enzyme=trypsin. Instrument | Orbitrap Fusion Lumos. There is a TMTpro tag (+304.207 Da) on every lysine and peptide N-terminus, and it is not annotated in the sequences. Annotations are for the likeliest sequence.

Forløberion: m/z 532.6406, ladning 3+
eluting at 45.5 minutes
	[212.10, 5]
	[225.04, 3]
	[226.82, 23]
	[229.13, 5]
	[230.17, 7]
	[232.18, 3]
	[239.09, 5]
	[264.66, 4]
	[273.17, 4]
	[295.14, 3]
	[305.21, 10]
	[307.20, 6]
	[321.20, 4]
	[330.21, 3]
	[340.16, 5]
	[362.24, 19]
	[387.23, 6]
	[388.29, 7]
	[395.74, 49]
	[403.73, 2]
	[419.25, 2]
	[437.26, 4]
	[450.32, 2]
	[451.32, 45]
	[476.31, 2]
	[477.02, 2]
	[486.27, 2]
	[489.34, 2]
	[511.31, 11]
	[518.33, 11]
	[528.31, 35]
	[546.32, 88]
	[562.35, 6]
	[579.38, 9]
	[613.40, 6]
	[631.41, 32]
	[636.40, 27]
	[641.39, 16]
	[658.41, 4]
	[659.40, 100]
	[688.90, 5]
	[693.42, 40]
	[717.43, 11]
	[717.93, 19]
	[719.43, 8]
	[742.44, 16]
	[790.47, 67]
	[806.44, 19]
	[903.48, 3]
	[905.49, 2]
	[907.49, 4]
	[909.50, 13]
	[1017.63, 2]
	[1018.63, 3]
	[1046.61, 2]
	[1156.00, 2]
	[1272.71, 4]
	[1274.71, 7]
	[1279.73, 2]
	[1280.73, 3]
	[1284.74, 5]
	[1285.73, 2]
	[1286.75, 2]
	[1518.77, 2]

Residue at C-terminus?
It is lysine (K).

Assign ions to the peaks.
- 451.32: y1
- 579.38: y2
- 636.40: y3
- 693.42: y4
- 790.47: y5
- 395.74: y5^2+
- 362.24: b1
- 546.32: b3
- 659.40: b4
- 806.44: b5
- 562.35: y2-NH3
- 387.23: y5-NH3^2+
- 528.31: b3-H2O
- 641.39: b4-H2O
- 742.44: b5-CH4SO
- 518.33: a3
- 631.41: a4
- 511.31: precursor-CH4SO^3+
- 212.10: internal PGG
- 340.16: internal PGGQ
- 305.21: intact tag

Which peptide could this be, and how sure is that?
1. GPSIM[Oxidation]PGGQK, 99%